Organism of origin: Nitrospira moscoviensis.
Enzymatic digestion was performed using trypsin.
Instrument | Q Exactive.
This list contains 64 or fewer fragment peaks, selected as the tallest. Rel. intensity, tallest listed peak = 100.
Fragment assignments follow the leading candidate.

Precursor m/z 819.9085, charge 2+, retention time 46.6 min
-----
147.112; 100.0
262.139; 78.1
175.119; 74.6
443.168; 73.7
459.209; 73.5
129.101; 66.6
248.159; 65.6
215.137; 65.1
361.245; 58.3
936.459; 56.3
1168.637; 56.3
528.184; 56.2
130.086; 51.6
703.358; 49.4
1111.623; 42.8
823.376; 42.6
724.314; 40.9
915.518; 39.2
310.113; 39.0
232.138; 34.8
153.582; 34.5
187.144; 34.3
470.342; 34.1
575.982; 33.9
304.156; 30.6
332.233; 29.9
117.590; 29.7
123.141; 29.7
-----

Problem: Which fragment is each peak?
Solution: y1+ +K = 147.11; y2+ +D = 262.14; y6+ = 703.36; y8+ +VL = 915.52; y10+ +PV = 1111.62; y11+ +G = 1168.64; b5+ = 528.18; b7+ +PV = 724.31; b8+ +V = 823.38; b9+ +L = 936.46; y1-H2O+ = 129.10; y1-NH3+ = 130.09; internal DHG = 310.11

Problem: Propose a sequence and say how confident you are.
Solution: MSDHGPVVLLQAEDK
Probability correct: 0.99
Lower-ranked matches: none in contention

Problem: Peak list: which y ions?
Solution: y1, y2, y6, y8, y10 and y11.

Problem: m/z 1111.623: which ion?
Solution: The ion at m/z 1111.623 is y10+, corresponding to the last 10 residues (PVVLLQAEDK), charge 1+.

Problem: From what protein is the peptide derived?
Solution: BFN domain-containing protein (NITMOv2_3708, A0A0K2GGL2), residues 45 to 59.

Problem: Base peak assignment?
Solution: It is y1+ at m/z 147.112: the last residue (K), charge 1+.